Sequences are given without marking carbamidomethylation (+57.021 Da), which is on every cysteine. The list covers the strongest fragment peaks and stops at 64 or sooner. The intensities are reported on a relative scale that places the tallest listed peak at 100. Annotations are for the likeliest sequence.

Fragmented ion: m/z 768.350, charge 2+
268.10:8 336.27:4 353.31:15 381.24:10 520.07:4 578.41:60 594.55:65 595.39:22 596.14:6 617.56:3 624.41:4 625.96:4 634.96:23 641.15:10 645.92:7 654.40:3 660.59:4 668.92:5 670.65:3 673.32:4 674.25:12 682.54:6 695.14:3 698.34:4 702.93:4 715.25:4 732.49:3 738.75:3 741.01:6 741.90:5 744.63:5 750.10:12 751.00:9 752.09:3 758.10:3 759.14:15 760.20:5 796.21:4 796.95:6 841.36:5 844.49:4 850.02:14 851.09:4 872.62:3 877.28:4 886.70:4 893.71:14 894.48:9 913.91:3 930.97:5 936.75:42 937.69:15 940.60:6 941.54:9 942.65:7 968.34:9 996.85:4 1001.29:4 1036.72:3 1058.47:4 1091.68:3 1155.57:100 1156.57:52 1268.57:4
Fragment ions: y(5) (624.41), y(7) (841.36), y(8) (1001.29), y(9) (1058.47), y(10) (1155.57), y(10)(2+) (578.41), y(11) (1268.57), y(11)(2+) (634.96), b(3) (268.10), b(4) (381.24), a(4) (353.31), precursor-H2O(2+) (759.14), y(10) 13C (1156.57)
Peptide matches:
- GPLLPGCGCFACAR: 0.99
Molecular formula: C64H102N20O18S3
Monoisotopic mass: 1534.6843 Da
Intensity explained: 43%
Bond coverage: 6 of 13
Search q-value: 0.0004
Source protein: Queuine tRNA-ribosyltransferase accessory subunit 2 (CHLRE_10g451000v5, A0A2K3DB64)
Residues: 387-400
Order taken from the database: G1-L3, G8-C9, F10-R14

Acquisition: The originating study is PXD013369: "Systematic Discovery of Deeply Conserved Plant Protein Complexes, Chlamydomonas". The sample material stems from Chlamydomonas reinhardtii. Sample conditions: run type: fraction series; strain: UTEX 2337 (cell wall-less); material: whole cells; extract: nuclear extract (CelLytic PN kit); method: size exclusion fractionation (BioSep-SEC-s4000), Orbitrap Fusion; fraction: 27. The digesting enzyme was trypsin. Low-resolution MS/MS; allow 0.5 m/z on fragment masses.